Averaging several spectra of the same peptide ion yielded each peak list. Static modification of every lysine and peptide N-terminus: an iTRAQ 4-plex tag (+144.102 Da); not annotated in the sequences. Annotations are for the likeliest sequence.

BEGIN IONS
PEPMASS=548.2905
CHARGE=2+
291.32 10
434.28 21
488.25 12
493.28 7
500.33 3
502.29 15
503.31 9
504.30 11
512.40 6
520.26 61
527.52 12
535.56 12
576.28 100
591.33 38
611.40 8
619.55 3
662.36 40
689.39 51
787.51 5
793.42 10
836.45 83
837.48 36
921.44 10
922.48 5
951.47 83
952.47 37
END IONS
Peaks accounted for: 434.28 = y(3) +MQR, 576.28 = y(5) +AA, 689.39 = y(6) +L, 836.45 = y(7) +F, 520.26 = b(3) +DFL, 591.33 = b(4) +A, 662.36 = b(5) +A, 793.42 = b(6) +M, 921.44 = b(7) +Q, 488.25 = y(4)-NH3, 502.29 = b(3)-H2O, 837.48 = y(7)+i, 922.48 = b(7)+i
Putative peptide: DFLAAMQR - almost certain, 99%
PTMs: only the fixed ones; Bond coverage: 7 of 7; Organism: Arabidopsis thaliana; Stretches of unproven order: none

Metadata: Taxon: Arabidopsis thaliana. Fragmentation used: CID. The fragment scans are low resolution (about ±0.5 m/z).